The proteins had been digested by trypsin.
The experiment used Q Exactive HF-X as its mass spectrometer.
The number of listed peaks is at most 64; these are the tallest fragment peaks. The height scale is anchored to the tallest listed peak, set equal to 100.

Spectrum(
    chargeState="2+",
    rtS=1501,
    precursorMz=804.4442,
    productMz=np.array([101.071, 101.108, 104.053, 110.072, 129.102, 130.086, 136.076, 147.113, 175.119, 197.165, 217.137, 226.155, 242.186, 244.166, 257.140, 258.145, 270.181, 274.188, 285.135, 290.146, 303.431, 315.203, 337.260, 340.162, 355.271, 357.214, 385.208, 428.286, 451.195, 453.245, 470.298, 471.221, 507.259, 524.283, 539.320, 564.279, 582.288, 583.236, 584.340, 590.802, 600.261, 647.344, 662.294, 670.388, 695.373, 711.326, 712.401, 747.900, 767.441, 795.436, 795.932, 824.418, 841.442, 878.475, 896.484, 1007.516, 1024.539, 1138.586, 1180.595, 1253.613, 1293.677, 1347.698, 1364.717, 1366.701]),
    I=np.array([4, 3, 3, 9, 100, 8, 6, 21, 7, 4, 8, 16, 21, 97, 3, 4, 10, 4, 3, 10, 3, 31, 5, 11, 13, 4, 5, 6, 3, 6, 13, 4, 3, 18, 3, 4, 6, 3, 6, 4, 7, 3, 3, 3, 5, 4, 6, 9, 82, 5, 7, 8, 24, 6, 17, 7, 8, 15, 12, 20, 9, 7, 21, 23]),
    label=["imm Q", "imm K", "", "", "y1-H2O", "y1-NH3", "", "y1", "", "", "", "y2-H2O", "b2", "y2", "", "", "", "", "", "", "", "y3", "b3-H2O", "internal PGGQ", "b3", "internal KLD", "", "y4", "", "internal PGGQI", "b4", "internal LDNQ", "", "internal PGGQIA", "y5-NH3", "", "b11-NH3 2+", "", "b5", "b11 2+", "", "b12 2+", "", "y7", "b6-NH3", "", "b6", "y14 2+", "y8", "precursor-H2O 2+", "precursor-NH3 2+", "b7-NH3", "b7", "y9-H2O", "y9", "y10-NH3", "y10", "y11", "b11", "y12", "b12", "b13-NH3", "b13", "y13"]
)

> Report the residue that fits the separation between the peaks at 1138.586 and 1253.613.
Between the peaks lies a gap of 115.027, matching aspartate (D), for which the residue mass is 115.027.

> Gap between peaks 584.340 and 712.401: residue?
Between the peaks lies a gap of 128.061, matching glutamine (Q), for which the residue mass is 128.059.

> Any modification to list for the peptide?
Modifications to report: none.

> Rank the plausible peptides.
- LKLDNQEPGGQIAPK - near certain, 99%

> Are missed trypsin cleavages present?
Number missed: 1, directly after K2.

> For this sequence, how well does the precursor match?
Compared with the calculated m/z (804.4412), the error amounts to +3.7 ppm.